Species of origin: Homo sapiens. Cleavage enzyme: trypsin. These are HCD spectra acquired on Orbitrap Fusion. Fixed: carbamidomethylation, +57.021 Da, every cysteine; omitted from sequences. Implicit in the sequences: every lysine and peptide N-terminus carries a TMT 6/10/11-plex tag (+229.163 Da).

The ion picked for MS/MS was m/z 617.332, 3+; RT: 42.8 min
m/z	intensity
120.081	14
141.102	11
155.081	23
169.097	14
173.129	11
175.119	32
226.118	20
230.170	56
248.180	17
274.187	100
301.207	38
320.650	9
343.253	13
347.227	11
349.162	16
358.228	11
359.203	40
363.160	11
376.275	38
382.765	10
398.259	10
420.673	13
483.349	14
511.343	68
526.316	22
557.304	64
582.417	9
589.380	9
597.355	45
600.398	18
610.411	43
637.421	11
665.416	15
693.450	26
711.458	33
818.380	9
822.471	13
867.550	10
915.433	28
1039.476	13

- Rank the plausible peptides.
  GAPAAPGALPALCDPSR (0.98)

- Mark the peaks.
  {"175.119": "y1", "226.118": "internal APG", "230.170": "tag ion", "358.228": "b2", "359.203": "y3", "526.316": "b4", "597.355": "b5", "818.380": "y7", "822.471": "b8", "915.433": "y8"}

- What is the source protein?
  Lysosomal dipeptide transporter MFSD1 (MFSD1, Q9H3U5), residues 22 to 38.

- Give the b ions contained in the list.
  b2, b4, b5 and b8.

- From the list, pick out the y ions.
  y1, y3, y7 and y8.